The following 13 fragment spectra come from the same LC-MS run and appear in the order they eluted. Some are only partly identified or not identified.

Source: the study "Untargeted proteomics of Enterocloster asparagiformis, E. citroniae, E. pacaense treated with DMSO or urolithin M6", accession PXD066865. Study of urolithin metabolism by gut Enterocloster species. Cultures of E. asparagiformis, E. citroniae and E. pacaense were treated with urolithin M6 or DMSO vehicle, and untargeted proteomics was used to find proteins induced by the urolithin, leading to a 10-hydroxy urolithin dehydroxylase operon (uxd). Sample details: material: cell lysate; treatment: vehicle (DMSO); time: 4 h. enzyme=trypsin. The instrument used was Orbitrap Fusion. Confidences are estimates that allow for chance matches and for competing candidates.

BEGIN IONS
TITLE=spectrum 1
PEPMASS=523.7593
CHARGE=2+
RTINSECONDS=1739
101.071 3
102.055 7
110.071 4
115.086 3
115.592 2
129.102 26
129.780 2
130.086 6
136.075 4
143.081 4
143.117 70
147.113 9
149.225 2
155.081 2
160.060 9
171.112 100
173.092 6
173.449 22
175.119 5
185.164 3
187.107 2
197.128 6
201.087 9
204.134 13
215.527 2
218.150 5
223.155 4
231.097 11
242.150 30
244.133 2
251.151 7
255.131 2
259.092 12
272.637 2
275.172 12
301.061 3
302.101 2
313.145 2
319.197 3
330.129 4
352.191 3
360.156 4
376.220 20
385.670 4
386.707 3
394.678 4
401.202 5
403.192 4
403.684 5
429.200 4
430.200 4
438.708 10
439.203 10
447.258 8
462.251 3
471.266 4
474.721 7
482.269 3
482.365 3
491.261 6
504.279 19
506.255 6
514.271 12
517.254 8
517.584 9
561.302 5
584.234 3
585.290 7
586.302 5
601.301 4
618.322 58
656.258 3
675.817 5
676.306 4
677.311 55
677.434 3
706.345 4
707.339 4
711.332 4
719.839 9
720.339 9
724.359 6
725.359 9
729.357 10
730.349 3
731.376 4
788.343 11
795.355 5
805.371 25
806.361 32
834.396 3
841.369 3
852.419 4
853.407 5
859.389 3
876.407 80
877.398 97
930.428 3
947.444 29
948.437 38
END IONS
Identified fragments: none made
Possible sequences: not identified

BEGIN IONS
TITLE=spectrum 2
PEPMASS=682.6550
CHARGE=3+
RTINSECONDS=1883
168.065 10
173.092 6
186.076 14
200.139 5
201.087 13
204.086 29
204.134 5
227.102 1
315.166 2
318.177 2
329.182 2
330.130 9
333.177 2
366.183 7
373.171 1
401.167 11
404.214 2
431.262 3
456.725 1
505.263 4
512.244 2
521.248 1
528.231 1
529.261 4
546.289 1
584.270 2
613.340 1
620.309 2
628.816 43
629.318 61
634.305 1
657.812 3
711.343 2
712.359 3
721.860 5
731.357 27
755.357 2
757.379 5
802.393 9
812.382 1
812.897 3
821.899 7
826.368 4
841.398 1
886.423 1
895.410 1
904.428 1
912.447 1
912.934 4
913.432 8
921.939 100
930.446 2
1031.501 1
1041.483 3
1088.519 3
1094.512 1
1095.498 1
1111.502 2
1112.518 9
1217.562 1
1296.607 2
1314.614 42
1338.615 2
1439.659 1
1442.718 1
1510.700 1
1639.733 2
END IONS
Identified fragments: none made
Possible sequences: no peptide assigned

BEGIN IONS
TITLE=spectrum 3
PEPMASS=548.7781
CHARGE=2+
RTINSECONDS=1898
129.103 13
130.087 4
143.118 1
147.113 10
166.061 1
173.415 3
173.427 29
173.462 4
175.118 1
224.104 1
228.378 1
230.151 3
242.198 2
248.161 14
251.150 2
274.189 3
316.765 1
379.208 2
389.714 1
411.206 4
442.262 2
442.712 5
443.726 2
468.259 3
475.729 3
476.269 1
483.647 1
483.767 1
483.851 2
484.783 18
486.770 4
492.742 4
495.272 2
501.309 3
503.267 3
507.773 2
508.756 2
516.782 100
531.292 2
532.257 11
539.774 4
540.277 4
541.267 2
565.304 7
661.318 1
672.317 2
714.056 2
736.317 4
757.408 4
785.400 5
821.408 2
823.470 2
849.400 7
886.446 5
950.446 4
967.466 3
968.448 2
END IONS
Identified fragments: 147.113: y1; 248.161: y2; 565.304: y5; 532.257: b4; 736.317: b6; 849.400: b7; 950.446: b8; 475.729: b8(2+); 129.103: y1-18; 130.087: y1-17; 230.151: y2-18; 501.309: y5-64; 468.259: b4-64; 672.317: b6-64; 785.400: b7-64; 886.446: b8-64; 242.198: a2; 821.408: a7; 516.782: prec-64(2+); 539.774: prec-18(2+); 540.277: prec-18(2+) isotope
Possible sequences: {"RIM[Oxidation]DM[Oxidation]GITK": 0.70, "another sequence or form": 0.30}

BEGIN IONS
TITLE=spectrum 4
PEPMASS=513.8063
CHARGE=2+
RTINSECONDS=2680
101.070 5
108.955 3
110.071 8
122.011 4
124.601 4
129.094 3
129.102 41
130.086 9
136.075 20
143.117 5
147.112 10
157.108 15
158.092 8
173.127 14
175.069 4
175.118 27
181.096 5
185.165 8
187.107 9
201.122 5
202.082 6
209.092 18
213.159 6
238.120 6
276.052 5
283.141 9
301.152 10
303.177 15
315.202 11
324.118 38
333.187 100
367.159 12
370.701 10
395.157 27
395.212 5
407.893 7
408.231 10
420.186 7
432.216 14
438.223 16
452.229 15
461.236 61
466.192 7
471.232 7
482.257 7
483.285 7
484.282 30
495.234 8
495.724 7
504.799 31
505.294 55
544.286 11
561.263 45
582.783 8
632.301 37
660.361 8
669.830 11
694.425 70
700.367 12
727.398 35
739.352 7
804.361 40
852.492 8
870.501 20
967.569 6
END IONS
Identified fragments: 175.118: y1; 333.187: y3; 660.361: y6; 870.501: y8; 694.425: b6; 852.492: b8; 157.108: y1-18; 158.092: y1-17; 504.799: prec-18(2+); 505.294: prec-17(2+)
Possible sequences: {"RPILVDGTR": 0.35, "another sequence or form": 0.65}

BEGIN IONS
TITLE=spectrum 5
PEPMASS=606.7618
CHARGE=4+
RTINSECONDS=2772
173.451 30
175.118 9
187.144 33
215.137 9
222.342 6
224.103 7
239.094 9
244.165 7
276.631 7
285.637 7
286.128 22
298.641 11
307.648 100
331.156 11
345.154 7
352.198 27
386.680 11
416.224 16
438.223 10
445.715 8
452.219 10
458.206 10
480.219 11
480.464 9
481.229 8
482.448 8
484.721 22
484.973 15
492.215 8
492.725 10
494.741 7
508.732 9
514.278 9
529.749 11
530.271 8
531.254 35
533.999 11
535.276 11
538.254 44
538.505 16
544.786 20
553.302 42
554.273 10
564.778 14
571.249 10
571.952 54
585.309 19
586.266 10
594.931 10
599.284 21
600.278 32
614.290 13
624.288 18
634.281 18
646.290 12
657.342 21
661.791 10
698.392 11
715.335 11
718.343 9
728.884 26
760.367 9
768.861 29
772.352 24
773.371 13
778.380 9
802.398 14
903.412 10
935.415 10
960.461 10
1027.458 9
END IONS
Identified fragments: none made
Possible sequences: none found

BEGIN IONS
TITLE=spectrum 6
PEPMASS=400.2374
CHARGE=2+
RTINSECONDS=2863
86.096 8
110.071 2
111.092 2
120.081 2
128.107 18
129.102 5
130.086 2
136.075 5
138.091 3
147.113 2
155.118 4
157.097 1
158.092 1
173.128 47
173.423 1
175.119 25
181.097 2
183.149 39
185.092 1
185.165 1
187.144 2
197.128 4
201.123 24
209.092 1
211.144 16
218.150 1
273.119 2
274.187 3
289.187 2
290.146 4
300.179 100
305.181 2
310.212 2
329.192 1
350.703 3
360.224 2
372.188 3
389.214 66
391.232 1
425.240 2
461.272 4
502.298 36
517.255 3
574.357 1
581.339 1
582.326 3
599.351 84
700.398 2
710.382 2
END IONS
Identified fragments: 175.119: y1; 290.146: y2; 389.214: y3; 502.298: y4; 599.351: y5; 300.179: y5(2+); 700.398: y6; 350.703: y6(2+); 201.123: b2; 158.092: y1-17; 273.119: y2-17; 372.188: y3-17; 581.339: y5-18; 582.326: y5-17; 173.128: a2; 391.232: prec-18(2+); 183.149: int PI-28; 211.144: int PI; 310.212: int PIV; 425.240: int PIVD; 86.096: Imm-L/I
Possible sequences: {"VTPIVDR": 0.98}

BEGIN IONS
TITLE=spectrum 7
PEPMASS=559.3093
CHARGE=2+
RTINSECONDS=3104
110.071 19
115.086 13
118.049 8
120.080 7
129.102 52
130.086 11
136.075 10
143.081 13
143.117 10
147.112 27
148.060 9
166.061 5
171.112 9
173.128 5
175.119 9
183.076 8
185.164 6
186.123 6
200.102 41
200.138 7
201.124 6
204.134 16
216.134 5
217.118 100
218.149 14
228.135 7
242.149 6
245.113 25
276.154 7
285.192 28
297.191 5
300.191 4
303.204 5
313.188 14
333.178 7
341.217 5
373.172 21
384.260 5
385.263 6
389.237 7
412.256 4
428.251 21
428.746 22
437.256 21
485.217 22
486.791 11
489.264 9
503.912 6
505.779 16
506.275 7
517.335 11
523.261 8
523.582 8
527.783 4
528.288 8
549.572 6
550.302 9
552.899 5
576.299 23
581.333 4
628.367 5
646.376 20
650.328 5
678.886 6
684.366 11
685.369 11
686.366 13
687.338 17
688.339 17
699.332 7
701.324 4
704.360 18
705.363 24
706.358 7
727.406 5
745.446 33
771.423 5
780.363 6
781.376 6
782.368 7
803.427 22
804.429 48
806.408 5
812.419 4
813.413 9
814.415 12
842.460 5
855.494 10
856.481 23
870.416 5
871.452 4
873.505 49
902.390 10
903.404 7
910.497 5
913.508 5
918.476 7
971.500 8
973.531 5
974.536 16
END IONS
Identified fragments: none made
Possible sequences: not identified
A peptide near this m/z would explain some peaks: AAGLVQSGVDAK (2+), giving 143.081: b2; 147.112: y1; 200.102: b3; 218.149: y2; 313.188: b4; 333.178: y3; 412.256: b5; 489.264: y5; 576.299: y6; 684.366: b8; 704.360: y7; 803.427: y8; 973.531: y10

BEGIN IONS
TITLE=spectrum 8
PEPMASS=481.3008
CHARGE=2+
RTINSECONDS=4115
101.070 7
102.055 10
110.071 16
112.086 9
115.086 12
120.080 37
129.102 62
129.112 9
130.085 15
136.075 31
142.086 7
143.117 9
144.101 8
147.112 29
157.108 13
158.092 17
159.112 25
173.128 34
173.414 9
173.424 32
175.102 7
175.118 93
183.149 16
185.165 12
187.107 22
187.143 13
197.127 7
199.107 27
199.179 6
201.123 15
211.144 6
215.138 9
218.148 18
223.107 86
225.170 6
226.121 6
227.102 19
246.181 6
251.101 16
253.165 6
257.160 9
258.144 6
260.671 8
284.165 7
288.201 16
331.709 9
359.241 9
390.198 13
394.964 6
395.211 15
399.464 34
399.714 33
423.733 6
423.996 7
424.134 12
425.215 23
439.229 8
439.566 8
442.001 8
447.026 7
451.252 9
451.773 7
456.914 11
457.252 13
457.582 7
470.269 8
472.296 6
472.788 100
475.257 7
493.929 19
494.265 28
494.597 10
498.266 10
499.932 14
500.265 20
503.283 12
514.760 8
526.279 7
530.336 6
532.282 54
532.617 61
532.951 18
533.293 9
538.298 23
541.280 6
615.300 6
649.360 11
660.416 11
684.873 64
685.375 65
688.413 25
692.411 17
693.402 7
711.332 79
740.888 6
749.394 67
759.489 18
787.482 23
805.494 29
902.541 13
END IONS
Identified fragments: 175.118: y1; 692.411: y6; 805.494: y7; 530.336: b4; 688.413: b6; 787.482: b7; 157.108: y1-18; 158.092: y1-17; 257.160: y2-17; 253.165: b2-17; 129.112: a1; 660.416: a6; 759.489: a7; 472.296: prec-18(2+); 472.788: prec-17(2+); 112.086: Imm-R-17; 120.080: Imm-F
Possible sequences: {"RLFLSAVR": 0.80, "another sequence or form": 0.20}

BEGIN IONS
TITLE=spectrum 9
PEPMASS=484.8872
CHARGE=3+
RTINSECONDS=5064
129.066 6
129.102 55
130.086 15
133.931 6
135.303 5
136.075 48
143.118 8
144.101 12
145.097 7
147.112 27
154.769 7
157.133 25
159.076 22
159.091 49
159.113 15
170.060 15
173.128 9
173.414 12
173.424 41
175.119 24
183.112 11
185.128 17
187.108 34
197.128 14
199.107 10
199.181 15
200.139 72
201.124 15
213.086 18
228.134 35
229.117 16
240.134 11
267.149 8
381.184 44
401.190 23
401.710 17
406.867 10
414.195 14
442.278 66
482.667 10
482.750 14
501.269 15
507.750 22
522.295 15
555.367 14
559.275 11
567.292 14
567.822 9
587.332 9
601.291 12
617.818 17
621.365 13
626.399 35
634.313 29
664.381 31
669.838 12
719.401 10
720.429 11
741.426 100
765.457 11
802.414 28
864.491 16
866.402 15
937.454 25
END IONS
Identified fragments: none made
Possible sequences: unassigned

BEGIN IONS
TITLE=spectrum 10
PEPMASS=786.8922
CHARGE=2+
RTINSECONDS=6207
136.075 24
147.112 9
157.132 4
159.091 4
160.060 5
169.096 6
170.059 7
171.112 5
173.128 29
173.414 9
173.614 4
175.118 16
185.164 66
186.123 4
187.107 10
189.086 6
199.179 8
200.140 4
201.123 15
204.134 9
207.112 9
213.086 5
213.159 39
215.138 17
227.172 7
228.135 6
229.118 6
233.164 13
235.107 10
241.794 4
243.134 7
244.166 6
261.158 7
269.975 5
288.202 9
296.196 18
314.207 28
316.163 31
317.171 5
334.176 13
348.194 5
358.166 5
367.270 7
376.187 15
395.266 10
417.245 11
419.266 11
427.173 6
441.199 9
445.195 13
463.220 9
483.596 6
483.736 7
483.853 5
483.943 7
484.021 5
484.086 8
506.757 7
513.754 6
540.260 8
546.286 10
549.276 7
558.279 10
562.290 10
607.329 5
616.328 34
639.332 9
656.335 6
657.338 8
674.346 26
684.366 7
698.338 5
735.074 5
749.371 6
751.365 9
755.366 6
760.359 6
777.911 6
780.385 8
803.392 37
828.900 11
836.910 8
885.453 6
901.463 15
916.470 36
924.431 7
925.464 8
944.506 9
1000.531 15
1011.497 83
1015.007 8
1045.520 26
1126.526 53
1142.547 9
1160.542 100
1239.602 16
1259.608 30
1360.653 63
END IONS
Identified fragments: 147.112: y1; 1011.497: y9; 1126.526: y10; 1239.602: y11; 187.107: b2; 334.176: b3; 562.290: b5; 169.096: b2-18; 316.163: b3-18; 136.075: Imm-Y
Possible sequences: {"VSFLDPTETYSVSK": 0.85, "another sequence or form": 0.15}

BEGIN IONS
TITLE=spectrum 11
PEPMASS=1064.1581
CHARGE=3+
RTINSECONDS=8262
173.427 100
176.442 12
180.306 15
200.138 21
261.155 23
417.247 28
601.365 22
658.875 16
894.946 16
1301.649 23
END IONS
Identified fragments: 261.155: y2; 417.247: y4; 601.365: y6; 1301.649: y12; 200.138: b2
Possible sequences: {"AKYGFDC[+58.0055]DTC[+58.0055]GVITAIDEQSQDIALGVNK": 0.60, "another sequence or form": 0.40}

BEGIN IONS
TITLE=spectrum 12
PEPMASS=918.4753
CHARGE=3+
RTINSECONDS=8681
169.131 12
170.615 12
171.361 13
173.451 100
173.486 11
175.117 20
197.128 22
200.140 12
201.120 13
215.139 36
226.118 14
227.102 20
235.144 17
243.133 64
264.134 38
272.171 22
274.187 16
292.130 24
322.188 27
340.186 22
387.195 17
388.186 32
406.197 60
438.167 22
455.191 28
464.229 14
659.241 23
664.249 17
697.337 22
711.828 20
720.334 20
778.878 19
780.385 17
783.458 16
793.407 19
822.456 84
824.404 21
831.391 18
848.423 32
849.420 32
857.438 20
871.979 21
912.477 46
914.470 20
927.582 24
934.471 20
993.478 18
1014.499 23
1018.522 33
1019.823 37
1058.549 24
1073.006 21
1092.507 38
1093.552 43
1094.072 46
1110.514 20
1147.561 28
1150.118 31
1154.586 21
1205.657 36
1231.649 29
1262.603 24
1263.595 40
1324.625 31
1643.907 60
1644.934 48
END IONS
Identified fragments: 927.582: y8; 1205.657: y10; 1643.907: y14; 822.456: y14(2+); 871.979: y15(2+); 1150.118: y20(2+); 1231.649: y21(2+); 292.130: b2; 455.191: b3; 1110.514: b9; 438.167: b3-17; 1092.507: b9-18; 264.134: a2; 912.477: prec-18(3+); 340.186: int PEL
Possible sequences: {"QYYLAENEVPELVYDNLVQAVRK": 0.90}

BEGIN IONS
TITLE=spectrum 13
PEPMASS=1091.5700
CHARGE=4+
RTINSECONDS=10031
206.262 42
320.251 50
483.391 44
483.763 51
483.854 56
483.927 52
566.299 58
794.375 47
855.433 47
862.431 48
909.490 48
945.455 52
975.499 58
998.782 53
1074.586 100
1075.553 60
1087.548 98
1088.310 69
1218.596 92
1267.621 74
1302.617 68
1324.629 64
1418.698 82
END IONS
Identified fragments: none made
Possible sequences: unidentified